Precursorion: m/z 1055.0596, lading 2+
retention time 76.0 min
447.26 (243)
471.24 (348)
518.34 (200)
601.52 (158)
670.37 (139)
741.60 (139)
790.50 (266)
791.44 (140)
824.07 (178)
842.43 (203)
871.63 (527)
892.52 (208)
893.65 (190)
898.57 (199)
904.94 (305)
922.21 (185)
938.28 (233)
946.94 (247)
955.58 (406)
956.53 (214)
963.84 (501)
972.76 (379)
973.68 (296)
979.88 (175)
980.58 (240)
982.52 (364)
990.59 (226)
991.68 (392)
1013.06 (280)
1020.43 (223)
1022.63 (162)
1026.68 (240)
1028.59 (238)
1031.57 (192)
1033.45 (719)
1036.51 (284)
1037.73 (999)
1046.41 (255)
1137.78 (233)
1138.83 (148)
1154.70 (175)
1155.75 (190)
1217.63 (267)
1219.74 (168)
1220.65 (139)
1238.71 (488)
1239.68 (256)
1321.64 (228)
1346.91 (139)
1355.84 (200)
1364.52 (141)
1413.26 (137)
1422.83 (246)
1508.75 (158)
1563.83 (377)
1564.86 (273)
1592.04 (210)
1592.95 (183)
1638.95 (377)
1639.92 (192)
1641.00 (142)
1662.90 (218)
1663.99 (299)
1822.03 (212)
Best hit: RAKDINQEVYNFLATAGAK - probable, 90%
Calculated monoisotopic mass: 2108.1015 Da
Precursor mass error: +1.5 ppm
Share of listed intensity explained: 21%
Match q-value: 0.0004
Protein match: Aconitate hydratase, mitochondrial (Aco2, Q99KI0)
Residues: 142-160
Precursor neutral mass: 2108.105 Da
Residues whose order the peaks leave open: R1-D4, I5-E8, V9-Y10, N11-L13, T15-K19
Fragment annotation:
y5+: 447.26
y6+: 518.34
y9+: 892.52
y11+: 1154.70
y15+: 1638.95
b4+: 471.24
b8+: 955.58
b10+: 1217.63
b14+: 1662.90
y14-NH3+: 1508.75
b9-H2O+: 1036.51
a6+: 670.37
b8+ iso1: 956.53
y15+ iso1: 1639.92

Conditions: The sample was sourced from Mus musculus. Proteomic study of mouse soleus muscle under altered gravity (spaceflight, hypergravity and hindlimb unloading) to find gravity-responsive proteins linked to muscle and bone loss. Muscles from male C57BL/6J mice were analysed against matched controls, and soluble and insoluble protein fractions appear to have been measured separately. The peptides come from proteins digested with trypsin. Peptides were fragmented with CID and the spectra were recorded on LTQ Orbitrap Elite. MS2 resolution: low (0.5 m/z tolerance).